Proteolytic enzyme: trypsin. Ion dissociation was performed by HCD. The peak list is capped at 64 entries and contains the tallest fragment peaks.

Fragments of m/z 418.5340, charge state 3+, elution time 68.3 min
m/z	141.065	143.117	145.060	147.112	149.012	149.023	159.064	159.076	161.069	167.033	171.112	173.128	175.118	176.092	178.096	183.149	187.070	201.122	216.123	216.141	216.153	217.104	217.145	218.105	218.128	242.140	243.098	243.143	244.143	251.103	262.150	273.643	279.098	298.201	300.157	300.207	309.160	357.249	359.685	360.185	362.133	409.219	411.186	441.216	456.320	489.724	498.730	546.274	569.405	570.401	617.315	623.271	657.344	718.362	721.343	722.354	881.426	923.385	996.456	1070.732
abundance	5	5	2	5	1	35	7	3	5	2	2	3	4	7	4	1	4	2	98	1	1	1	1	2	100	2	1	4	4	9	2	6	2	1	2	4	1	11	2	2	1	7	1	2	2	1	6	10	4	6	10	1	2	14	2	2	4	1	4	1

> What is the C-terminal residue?
Arginine (R).

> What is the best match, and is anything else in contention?
SGLDYTAHFSR
Conf.: 0.99

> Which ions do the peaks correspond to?
ion	m/z
y6	718.362
y5	617.315
y4	546.274
y3	409.219
y4 2+	273.643
y8 2+	498.730
y8	996.456
y2-H2O	244.143
y7	881.426
y1	175.118
y7 2+	441.216
y5-H2O 2+	300.157
b2	145.060
y2	262.150
y6 2+	359.685
y5 2+	309.160
y8-H2O 2+	489.724